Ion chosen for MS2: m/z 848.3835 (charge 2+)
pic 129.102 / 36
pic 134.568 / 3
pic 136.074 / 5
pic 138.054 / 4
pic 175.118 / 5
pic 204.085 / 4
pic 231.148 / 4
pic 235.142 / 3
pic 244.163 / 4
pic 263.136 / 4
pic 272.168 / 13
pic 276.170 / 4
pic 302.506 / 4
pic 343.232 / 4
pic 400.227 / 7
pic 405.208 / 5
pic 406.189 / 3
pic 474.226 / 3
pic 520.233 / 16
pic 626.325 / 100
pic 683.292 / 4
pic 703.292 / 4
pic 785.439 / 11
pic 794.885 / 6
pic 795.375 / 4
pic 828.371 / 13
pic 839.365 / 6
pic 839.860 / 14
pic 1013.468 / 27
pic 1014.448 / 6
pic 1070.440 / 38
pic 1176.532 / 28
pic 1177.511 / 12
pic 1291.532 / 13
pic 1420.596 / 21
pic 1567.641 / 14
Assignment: KFEDYGQSDPEQPR
How sure: 0.99
Mods: none
Share of listed intensity explained: 75%
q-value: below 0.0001
Protein: Uncharacterized protein (107980454, A0A7M7QVB9)
Taxon: Nasonia vitripennis
Stretches of unproven order: G6-Q7, S8-D9, P10-E11
What each peak is:
imm(Y) 136.074
y_1 175.118
y_2 272.168
b_2 276.170
y_3 400.227
b_3 405.208
y_7-NH3^2+ 406.189
b_4 520.233
y_5 626.325
b_5 683.292
y_7 828.371
p-H2O^2+ 839.365
p-NH3^2+ 839.860
y_9 1013.468
b_9 1070.440
y_10 1176.532
y_11 1291.532
y_12 1420.596
y_13 1567.641

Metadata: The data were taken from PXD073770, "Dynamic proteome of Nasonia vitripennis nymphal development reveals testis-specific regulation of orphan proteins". Sample organism: Nasonia vitripennis. Enzyme used for proteolysis: trypsin. Data acquired on Q Exactive HF.